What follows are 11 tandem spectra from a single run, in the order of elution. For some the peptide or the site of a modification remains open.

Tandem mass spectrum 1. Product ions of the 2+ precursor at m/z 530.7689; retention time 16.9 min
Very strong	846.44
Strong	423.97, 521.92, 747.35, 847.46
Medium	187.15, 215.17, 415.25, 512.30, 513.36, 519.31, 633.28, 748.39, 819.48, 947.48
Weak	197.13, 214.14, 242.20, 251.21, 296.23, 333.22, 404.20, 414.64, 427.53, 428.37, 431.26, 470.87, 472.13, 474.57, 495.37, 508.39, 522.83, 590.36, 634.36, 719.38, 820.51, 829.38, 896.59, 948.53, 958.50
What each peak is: 404.20 y4+ | 519.31 y5+ +D | 633.28 y6+ +N | 747.35 y7+ +N | 846.44 y8+ +V | 423.97 y8++ | 947.48 y9+ +T | 474.57 y9++ | 215.17 b2+ +IT | 428.37 b4+ +VN | 251.21 y5-H2O++ | 829.38 y8-NH3+ | 197.13 b2-H2O+ | 296.23 b3-H2O+ | 896.59 b9-H2O+ | 187.15 a2+ | 521.92 precursor-H2O++ | 634.36 y6+ iso1 | 748.39 y7+ iso1 | 847.46 y8+ iso1 | 948.53 y9+ iso1
Best candidate: ITVNNDDAAK [0.99]
Error: +3.4 ppm | Neutral mass: 1059.523 Da

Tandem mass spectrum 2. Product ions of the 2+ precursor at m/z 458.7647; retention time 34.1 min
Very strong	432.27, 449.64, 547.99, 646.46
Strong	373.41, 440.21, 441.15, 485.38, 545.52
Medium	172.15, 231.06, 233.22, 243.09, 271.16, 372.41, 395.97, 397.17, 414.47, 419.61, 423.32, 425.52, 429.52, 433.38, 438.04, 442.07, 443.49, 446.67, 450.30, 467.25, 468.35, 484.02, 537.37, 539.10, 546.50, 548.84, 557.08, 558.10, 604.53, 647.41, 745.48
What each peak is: 432.27 y4+ | 545.52 y5+ +L | 646.46 y6+ +T | 745.48 y7+ +V | 373.41 y7++ | 172.15 b2+ +GN | 271.16 b3+ +V | 485.38 b5+ +TL | 467.25 b5-H2O+ | 449.64 precursor-H2O++ | 433.38 y4+ iso1 | 546.50 y5+ iso1 | 647.41 y6+ iso1
Best candidate: GNVTLGSLR [0.75]
Neutral mass: 915.515 Da

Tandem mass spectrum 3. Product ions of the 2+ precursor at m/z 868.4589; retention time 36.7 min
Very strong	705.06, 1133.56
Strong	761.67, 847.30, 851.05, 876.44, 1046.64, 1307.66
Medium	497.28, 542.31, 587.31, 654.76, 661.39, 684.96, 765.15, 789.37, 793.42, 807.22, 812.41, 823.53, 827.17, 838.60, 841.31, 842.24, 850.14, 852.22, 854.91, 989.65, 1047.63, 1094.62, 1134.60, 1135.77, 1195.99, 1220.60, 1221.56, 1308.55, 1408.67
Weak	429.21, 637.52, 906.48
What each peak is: 661.39 y5+ | 789.37 y6+ +K | 876.44 y7+ +S | 989.65 y8+ +L | 1046.64 y9+ +G | 1133.56 y10+ +S | 1220.60 y11+ +S | 1307.66 y12+ +S | 1408.67 y13+ +T | 705.06 y13++ | 761.67 y14++ +I | 812.41 y15++ +T | 429.21 b4+ | 1047.63 y9+ iso1 | 1134.60 y10+ iso1 | 1221.56 y11+ iso1 | 1308.55 y12+ iso1
Best candidate: ITITSSSGLSKEEVER [0.99]
Error: +1.9 ppm | Neutral mass: 1734.903 Da

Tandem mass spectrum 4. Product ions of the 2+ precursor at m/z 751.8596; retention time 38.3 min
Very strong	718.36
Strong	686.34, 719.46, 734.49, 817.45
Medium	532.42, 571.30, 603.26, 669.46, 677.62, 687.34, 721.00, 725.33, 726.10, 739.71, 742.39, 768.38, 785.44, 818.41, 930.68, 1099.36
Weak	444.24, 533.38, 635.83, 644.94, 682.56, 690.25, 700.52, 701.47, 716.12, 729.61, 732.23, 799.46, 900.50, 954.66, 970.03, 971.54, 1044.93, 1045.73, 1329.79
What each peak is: 532.42 y4+ | 603.26 y5+ +A | 718.36 y6+ +D | 817.45 y7+ +V | 930.68 y8+ +L | 644.94 y11++ +DEN | 686.34 b6+ | 785.44 b7+ +V | 900.50 b8+ +D | 971.54 b9+ +A | 1099.36 b10+ +Q | 700.52 y6-H2O+ | 799.46 y7-H2O+ | 635.83 y11-H2O++ | 768.38 b7-NH3+ | 954.66 b9-NH3+ | 533.38 y4+ iso1 | 687.34 b6+ iso1 | 719.46 y6+ iso1 | 818.41 y7+ iso1
Best candidate: DVDENLVDAQQTR [0.70]; alternatively DVNEDLVDAQQTR [0.30]
Neutral mass: 1501.705 Da

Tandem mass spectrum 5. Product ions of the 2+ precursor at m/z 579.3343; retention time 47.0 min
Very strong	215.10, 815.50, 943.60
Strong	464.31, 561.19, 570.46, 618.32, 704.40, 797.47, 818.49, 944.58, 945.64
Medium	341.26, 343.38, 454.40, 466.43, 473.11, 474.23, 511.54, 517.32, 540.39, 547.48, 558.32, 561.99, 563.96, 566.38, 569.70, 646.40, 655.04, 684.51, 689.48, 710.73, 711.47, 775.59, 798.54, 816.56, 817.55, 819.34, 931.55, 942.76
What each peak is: no assignments
Best candidate: no confident match
Neutral mass: 1156.654 Da

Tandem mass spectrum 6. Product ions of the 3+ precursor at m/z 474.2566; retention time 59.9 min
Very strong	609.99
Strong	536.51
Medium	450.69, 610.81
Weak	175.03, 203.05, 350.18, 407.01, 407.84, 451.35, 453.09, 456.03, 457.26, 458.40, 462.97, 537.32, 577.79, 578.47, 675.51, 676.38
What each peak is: 536.51 y10++ | 609.99 y11++ +M[Oxidation] | 675.51 y12++ +M | 450.69 y12+++ | 203.05 b2+ +AM | 350.18 b3+ +M[Oxidation] | 175.03 a2+
Best candidate: AMM[Oxidation]GAEAIKELLK [0.90]
Error: +1.0 ppm | Neutral mass: 1419.748 Da

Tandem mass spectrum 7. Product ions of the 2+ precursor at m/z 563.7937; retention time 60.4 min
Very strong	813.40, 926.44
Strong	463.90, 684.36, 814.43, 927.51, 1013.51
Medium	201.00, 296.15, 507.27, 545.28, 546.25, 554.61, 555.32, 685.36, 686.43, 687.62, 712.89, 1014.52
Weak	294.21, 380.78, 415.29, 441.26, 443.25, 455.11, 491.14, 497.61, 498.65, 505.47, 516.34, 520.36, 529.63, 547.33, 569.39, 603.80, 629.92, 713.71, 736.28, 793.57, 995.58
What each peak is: 294.21 y2+ +FK | 441.26 y3+ +F | 569.39 y5+ +GA | 684.36 y6+ +D | 813.40 y7+ +E | 926.44 y8+ +I | 463.90 y8++ | 1013.51 y9+ +S | 507.27 y9++ | 201.00 b2+ +IS | 443.25 b4+ +IE | 995.58 y9-H2O+ | 296.15 b3-H2O+ | 415.29 a4+ | 554.61 precursor-H2O++ | 685.36 y6+ iso1 | 814.43 y7+ iso1 | 927.51 y8+ iso1 | 1014.52 y9+ iso1
Best candidate: ISIEDGAFFK [0.99]
Error: +2.0 ppm | Neutral mass: 1125.573 Da

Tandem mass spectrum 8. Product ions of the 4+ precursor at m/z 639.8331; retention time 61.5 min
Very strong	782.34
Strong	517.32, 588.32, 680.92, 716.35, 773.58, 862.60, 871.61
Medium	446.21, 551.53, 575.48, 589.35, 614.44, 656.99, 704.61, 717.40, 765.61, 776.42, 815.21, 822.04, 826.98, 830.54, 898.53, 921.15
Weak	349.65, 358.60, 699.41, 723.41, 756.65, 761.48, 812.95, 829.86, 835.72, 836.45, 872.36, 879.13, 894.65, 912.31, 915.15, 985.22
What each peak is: 446.21 y4+ | 517.32 y5+ +A | 588.32 y6+ +A | 716.35 y7+ +Q | 358.60 y7++ | 921.15 b17++ | 985.22 b18++ +Q | 776.42 b14-H2O++ | 589.35 y6+ iso1 | 717.40 y7+ iso1
Best candidate: TIVEVNQEIDEDLASAIQAAGIEK [0.90]
Error: +2.6 ppm | Neutral mass: 2555.303 Da

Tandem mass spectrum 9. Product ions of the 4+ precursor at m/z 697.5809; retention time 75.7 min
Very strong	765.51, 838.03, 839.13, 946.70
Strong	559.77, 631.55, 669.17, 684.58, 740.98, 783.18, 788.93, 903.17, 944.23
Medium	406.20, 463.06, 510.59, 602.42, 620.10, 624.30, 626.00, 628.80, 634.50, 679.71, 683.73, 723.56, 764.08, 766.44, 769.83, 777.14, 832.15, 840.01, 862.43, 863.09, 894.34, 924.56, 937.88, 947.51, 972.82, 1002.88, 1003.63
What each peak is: 924.56 y8+ | 634.50 y11++ +QTN | 765.51 y13++ +M[Oxidation]D | 839.13 y14++ +F | 559.77 y14+++ | 903.17 y15++ +Q | 602.42 y15+++ | 946.70 y16++ +S | 631.55 y16+++ | 1002.88 y17++ +L | 669.17 y17+++ | 740.98 y19+++ +SQ | 769.83 y20+++ +S | 788.93 y21+++ +G | 838.03 y22+++ +F | 783.18 b7+ | 406.20 b3-H2O+ | 463.06 y8++ or b4-H2O+
Best candidate: EFFGSSQLSQFM[Oxidation]DQTNPLSEITHK [0.90]
Error: +3.1 ppm | Neutral mass: 2786.294 Da

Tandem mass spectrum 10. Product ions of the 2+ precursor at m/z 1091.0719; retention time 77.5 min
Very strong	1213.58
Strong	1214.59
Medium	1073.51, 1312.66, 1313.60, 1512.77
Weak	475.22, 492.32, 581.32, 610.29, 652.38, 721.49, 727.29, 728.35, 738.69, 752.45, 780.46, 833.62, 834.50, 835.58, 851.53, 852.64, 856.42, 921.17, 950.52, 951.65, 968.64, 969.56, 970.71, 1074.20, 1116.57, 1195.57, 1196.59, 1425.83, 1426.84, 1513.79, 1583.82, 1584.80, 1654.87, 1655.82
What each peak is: 475.22 y4+ | 727.29 y6+ +HD | 856.42 y7+ +E | 1116.57 y9+ +FL | 1213.58 y10+ +P | 1312.66 y11+ +V | 1425.83 y12+ +L | 1512.77 y13+ +S | 1583.82 y14+ +A | 1654.87 y15+ +A | 921.17 y17++ +SV | 968.64 b10+ | 1195.57 y10-H2O+ | 581.32 b6-NH3+ | 652.38 b7-NH3+ | 851.53 b9-H2O+ | 950.52 b10-H2O+ | 728.35 y6+ iso1 | 1214.59 y10+ iso1 | 1313.60 y11+ iso1 | 1513.79 y13+ iso1 | 1584.80 y14+ iso1 | 1655.82 y15+ iso1
Best candidate: QLVSVAASLVPFLEHDDANR [0.99]
Error: +3.1 ppm | Neutral mass: 2180.129 Da

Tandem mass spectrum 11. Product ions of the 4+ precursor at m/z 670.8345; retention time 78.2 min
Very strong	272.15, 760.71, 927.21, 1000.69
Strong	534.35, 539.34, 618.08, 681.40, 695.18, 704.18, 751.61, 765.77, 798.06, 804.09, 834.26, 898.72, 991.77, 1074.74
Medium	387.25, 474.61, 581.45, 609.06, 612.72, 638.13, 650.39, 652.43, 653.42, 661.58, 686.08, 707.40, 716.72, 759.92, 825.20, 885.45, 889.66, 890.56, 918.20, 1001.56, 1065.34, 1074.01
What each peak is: 272.15 y2+ +PR | 387.25 y3+ +D | 534.35 y4+ +F | 681.40 y5+ +F | 885.45 y7+ +GM[Oxidation] | 581.45 y9++ +FE | 638.13 y10++ +L | 539.34 b5+ | 474.61 b9++ | 618.08 b12++ +DTA | 704.18 b14++ +TA | 760.71 b15++ +L | 834.26 b16++ +F | 898.72 b17++ +E | 927.21 b18++ +G | 1000.69 b19++ +M[Oxidation] | 1074.01 b20++ +F | 609.06 b12-H2O++ | 751.61 b15-H2O++ | 825.20 b16-H2O++ | 889.66 b17-H2O++ | 918.20 b18-H2O++ | 991.77 b19-H2O++
Best candidate: LRPGDPPTLDTATALFEGM[Oxidation]FFDPR [0.99]
Error: +3.2 ppm | Neutral mass: 2679.309 Da

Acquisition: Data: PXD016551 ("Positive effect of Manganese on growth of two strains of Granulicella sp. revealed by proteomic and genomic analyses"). Source organism: Granulicella sp. Sample details: strain: 5B5; genome: CP046444; material: cells (cytosolic protein extract); time: day 4 of growth; medium: PSYL5 medium. Protease: trypsin. The measurements used LTQ Orbitrap Velos as the mass spectrometer and CID for fragmentation. Expect fragment mass errors of up to 0.5 m/z.